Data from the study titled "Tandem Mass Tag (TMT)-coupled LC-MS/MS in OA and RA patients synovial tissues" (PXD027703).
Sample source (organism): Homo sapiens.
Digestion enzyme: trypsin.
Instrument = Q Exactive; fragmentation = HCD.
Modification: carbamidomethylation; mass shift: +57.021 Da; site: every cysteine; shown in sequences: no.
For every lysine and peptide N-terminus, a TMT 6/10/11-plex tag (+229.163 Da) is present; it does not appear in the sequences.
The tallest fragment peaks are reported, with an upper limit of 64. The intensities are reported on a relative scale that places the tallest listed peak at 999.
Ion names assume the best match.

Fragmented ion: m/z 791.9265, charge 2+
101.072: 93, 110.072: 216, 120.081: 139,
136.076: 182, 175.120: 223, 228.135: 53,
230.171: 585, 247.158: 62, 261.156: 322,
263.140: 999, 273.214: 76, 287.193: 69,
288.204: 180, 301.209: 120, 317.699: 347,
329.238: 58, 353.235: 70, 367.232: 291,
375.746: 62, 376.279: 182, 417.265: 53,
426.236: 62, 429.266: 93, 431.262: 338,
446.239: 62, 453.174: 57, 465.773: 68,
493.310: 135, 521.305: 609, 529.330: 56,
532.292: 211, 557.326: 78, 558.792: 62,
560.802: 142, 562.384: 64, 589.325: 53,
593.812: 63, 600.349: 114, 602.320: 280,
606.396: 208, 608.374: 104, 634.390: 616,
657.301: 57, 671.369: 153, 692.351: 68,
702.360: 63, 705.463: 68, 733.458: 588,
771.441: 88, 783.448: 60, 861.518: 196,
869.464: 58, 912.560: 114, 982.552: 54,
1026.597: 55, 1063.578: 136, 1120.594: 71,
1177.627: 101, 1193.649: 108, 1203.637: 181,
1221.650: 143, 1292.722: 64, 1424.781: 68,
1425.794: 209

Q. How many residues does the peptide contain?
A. The peptide is 13 residues long.

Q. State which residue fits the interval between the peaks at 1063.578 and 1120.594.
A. The spacing comes out at 57.016. That corresponds to glycine (G), residue mass 57.021.

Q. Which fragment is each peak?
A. 263.140 -> y2 | 287.193 -> b1 | 521.305 -> b3 | 634.390 -> b4 | 733.458 -> b5 | 861.518 -> b6 | 431.262 -> b6++ | 1063.578 -> b8 | 532.292 -> b8++ | 1120.594 -> b9 | 560.802 -> b9++ | 1221.650 -> b10 | 465.773 -> b7-H2O++ | 1203.637 -> b10-H2O | 602.320 -> b10-H2O++ | 493.310 -> a3 | 606.396 -> a4 | 705.463 -> a5 | 1193.649 -> a10 | 228.135 -> internal-VQ | 101.072 -> imm Q | 110.072 -> imm H | 120.081 -> imm F | 230.171 -> cleaved tag

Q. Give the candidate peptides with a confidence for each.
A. GPHLVQSDGTVPF
Probability correct: 0.99

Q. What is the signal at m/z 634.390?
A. The peak at m/z 634.390 is assigned to b4, which represents the first 4 residues (GPHL), charge 1+.

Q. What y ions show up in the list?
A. y2.

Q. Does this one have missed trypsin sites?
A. It has none.